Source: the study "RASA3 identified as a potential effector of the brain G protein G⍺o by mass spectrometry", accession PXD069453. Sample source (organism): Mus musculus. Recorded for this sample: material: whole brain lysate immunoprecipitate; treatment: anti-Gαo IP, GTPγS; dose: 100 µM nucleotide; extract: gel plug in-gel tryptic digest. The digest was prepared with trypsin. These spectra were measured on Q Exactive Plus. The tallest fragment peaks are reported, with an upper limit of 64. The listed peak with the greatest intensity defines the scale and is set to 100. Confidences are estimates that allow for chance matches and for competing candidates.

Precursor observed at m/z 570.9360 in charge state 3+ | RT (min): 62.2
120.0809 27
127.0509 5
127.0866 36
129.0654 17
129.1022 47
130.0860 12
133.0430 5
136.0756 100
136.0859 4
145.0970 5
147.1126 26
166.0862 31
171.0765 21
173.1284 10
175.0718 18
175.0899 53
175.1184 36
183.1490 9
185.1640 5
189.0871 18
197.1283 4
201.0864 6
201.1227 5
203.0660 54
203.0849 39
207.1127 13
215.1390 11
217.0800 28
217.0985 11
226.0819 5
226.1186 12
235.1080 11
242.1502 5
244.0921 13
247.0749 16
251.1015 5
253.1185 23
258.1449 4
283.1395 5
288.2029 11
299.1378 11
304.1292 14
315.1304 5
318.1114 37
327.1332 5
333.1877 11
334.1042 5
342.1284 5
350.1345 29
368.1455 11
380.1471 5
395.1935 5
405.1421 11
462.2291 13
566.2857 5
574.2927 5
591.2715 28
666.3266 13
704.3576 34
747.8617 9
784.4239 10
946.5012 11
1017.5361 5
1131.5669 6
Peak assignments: 175.1184 = y1+ +R | 333.1877 = y3+ +SA | 462.2291 = y4+ +E | 591.2715 = y5+ +E | 704.3576 = y6+ +L | 946.5012 = y8+ +NK | 1017.5361 = y9+ +A | 1131.5669 = y10+ +N | 566.2857 = y10++ | 666.3266 = y12++ +AE | 747.8617 = y13++ +Y | 217.0800 = b2+ +TD | 380.1471 = b3+ +Y | 189.0871 = a2+ | 315.1304 = internal AEN | 350.1345 = internal DYA | 136.0756 = imm. Y
Interpretation: TDYAENANKLEESAR (confidence 99%)
Modified residues: none
Formula: C70H111N21O29
Monoisotopic mass: 1709.7857 Da
Precursor error: +0.3 ppm
Bond coverage: 10 of 14
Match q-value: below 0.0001
Protein match: Tomoregulin-2 (Tmeff2, Q9QYM9)
Position in protein: 245-259
Species: Mus musculus
Neutral mass: 1709.786 Da
Residues whose order the peaks leave open: T1-D2, A4-E5, N8-K9, S13-A14